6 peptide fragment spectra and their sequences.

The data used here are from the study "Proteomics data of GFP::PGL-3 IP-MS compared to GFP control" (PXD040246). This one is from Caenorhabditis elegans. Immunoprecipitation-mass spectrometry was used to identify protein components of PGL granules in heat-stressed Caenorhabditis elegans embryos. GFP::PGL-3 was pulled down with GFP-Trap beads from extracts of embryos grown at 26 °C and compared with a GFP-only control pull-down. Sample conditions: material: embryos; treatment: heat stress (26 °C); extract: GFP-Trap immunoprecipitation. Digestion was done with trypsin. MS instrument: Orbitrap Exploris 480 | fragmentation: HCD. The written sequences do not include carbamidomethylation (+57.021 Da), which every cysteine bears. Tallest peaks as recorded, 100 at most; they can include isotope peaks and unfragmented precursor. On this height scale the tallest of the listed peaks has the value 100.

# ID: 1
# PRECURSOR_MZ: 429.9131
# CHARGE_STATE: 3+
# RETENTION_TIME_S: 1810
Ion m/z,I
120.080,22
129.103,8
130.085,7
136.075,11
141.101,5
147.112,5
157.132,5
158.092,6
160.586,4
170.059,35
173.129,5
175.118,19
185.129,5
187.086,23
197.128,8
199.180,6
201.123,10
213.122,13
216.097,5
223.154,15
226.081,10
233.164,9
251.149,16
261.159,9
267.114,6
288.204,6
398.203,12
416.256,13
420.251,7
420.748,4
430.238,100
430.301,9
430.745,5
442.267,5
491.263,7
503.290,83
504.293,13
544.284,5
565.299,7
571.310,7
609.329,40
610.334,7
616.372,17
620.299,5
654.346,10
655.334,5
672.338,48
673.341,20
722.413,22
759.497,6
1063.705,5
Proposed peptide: KALEETISQLR
P(correct): 99%
Formula: C55H98N16O19
Monoisotopic mass: 1286.7194 Da
Mass error: -1.5 ppm
Interpreted peaks: y1-NH3 = 158.092; y1 = 175.118; b4-NH3 2+ = 213.122; y2 = 288.204; y3 = 416.256; b4 = 442.267; y4 = 503.290; y4 M+1 = 504.293; b5 = 571.310; y5 = 616.372; b6-H2O = 654.346; b6-NH3 = 655.334

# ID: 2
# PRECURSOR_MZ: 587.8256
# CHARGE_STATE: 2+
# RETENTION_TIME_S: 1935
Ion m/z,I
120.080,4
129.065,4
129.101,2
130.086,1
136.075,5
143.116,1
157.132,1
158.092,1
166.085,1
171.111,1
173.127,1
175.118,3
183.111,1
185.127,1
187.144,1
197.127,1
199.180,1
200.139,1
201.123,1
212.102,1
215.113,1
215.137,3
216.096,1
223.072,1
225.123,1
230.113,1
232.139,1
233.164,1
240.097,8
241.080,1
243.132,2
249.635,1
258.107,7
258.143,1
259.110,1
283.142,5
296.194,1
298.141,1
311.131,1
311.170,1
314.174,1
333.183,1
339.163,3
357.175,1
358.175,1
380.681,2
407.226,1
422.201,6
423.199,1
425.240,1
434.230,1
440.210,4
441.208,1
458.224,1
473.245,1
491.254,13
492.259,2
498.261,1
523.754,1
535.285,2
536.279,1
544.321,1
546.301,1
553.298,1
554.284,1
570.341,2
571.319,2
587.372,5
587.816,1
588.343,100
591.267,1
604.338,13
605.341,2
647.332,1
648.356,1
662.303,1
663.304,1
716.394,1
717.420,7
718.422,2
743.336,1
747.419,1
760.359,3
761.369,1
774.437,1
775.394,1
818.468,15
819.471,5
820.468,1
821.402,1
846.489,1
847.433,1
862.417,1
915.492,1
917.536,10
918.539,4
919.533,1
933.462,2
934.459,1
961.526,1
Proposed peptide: EQVTLLGTTGR
P(correct): 99%
Formula: C49H87N15O18
Monoisotopic mass: 1173.6354 Da
Mass error: +1.1 ppm
Interpreted peaks: int LG-CO = 143.116; y1-NH3 = 158.092; int LG = 171.111; int VT-CO = 173.127; y1 = 175.118; int VT-H2O = 183.111; int TL-CO = 187.144; int TL-H2O = 197.127; int VT = 201.123; y2-NH3 = 215.113; int TL = 215.137; a2 = 230.113; y2 = 232.139; b2-H2O = 240.097; b2-NH3 = 241.080; b2 = 258.107; b2 M+1 = 259.110; y3 = 333.183; b3-H2O = 339.163; b3 = 357.175; y4 = 434.230; b4-H2O = 440.210; b4 = 458.224; y5-H2O = 473.245; y5 = 491.254; y5 M+1 = 492.259; b5-H2O = 553.298; b5-NH3 = 554.284; y6 = 604.338; y6 M+1 = 605.341; y7 = 717.420; y7 M+1 = 718.422; y8 = 818.468; y8 M+1 = 819.471; y8 M+2 = 820.468; y9 = 917.536; y9 M+1 = 918.539

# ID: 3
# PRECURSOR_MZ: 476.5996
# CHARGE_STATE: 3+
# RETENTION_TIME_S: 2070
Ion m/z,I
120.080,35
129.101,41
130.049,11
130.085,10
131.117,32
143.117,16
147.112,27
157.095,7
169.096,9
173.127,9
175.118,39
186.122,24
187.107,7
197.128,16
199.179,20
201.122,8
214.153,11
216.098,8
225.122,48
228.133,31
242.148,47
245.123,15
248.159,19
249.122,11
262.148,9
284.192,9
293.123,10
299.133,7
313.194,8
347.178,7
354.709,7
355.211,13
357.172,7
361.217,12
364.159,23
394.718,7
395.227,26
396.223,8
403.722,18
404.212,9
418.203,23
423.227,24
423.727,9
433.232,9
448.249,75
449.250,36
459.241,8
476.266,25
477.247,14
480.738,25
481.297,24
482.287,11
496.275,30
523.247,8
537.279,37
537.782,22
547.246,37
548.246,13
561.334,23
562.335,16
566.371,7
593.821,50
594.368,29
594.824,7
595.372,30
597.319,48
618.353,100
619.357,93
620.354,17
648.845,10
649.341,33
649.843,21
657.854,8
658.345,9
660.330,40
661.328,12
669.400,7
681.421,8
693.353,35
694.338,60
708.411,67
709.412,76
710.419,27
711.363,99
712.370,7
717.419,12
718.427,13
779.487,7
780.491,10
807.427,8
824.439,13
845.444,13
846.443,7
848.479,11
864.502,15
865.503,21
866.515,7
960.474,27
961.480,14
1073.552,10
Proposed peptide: IQILDGKLEGADR
P(correct): 99%
Formula: C61H106N18O21
Monoisotopic mass: 1426.7780 Da
Mass error: -0.7 ppm
Interpreted peaks: y1 = 175.118; a2 = 214.153; b2-NH3 = 225.122; b2 = 242.148; y7 2+ = 394.718; y4 = 418.203; y8 2+ = 423.227; y8 2+ M+1 = 423.727; y9 2+ = 480.738; y10 2+ = 537.279; y10 2+ M+1 = 537.782; y5 = 547.246; y5 M+1 = 548.246; y11 2+ = 593.821; y12-H2O 2+ = 648.845; y12-NH3 2+ = 649.341; y12-NH3 2+ M+1 = 649.843; y12 2+ = 657.854; y6 = 660.330; y6 M+1 = 661.328; y8 = 845.444; y8 M+1 = 846.443; b8-NH3 = 864.502; y9 = 960.474; y9 M+1 = 961.480; y10 = 1073.552

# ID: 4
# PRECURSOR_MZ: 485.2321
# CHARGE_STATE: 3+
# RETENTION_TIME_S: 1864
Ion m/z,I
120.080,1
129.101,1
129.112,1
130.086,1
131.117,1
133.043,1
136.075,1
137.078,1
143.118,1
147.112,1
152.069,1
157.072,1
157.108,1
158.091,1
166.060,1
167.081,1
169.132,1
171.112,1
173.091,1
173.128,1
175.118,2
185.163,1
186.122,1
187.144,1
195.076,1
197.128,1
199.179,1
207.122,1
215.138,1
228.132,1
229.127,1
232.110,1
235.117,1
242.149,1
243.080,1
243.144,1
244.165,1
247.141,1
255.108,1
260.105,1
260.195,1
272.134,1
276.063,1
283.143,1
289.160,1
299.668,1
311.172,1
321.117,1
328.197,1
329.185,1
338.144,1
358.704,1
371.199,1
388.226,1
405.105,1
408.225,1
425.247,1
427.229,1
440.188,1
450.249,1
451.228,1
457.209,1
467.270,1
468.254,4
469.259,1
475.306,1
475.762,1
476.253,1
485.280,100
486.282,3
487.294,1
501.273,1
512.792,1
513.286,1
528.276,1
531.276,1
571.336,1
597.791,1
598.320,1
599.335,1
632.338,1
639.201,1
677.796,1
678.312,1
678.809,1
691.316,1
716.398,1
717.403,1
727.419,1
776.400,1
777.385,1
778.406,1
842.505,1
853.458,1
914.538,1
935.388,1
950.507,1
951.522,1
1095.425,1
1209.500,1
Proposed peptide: VCDEPHPDLMIK
P(correct): 90%
Formula: C62H100N16O20S2
Monoisotopic mass: 1452.6741 Da
Mass error: +0.2 ppm
Interpreted peaks: y1-H2O = 129.101; y1-NH3 = 130.086; immonium C(cam) = 133.043; y1 = 147.112; a2 = 232.110; b2 = 260.105; y2 = 260.195; y6 2+ = 358.704; y7 2+ = 427.229; y8 2+ = 475.762; y4-NH3 = 487.294; y9-H2O 2+ = 531.276; y10 2+ = 597.791; y6 = 716.398; y6 M+1 = 717.403; y7 = 853.458; y8 = 950.507

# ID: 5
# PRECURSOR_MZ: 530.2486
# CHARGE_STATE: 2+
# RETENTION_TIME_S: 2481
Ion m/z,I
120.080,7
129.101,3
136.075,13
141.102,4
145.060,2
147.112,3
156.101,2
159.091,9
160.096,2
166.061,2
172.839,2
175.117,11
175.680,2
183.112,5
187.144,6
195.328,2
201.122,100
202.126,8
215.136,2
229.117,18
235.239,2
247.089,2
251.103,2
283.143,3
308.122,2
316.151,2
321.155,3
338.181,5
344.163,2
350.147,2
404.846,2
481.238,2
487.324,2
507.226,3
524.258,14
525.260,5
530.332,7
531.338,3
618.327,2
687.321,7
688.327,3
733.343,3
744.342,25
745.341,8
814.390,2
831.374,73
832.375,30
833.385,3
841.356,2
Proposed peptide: DLSGYWYR
P(correct): 99%
Formula: C50H66N12O14
Monoisotopic mass: 1058.4821 Da
Mass error: +0.5 ppm
Interpreted peaks: immonium Y = 136.075; int SG = 145.060; immonium W = 159.091; immonium W M+1 = 160.096; y1 = 175.117; a2 = 201.122; a2 M+1 = 202.126; b2 = 229.117; int SGY = 308.122; b3 = 316.151; y2-NH3 = 321.155; y2 = 338.181; y4 2+ = 344.163; int YW = 350.147; y3 = 524.258; y3 M+1 = 525.260; y4 = 687.321; y4 M+1 = 688.327; y5 = 744.342; y5 M+1 = 745.341; y6 = 831.374; y6 M+1 = 832.375; y6 M+2 = 833.385

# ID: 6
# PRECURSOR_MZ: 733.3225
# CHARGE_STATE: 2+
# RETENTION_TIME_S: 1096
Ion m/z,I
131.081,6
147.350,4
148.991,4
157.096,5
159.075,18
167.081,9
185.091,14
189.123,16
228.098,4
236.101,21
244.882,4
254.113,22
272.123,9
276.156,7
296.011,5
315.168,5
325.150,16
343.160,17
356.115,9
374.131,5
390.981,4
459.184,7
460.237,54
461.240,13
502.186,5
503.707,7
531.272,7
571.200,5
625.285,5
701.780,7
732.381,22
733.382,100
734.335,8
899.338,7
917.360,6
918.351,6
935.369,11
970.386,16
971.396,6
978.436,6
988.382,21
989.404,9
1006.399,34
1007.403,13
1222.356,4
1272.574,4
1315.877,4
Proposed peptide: SGGGDAGSSTSAAPSSAV
P(correct): 90%
Formula: C56H92N18O28
Monoisotopic mass: 1464.6328 Da
Mass error: -1.6 ppm
Interpreted peaks: int SA-CO = 131.081; int PS-CO = 157.096; int SA = 159.075; int PS-H2O = 167.081; int PS = 185.091; y2 = 189.123; int PSS-H2O = 254.113; int PSS = 272.123; y3 = 276.156; int APSS = 343.160; b5-H2O = 356.115; b5 = 374.131; y5 = 460.237; y5 M+1 = 461.240; b7 = 502.186; y6 = 531.272; b8-H2O = 571.200; b12-H2O = 917.360; b12 = 935.369; b13-H2O = 988.382; b13 = 1006.399; b13 M+1 = 1007.403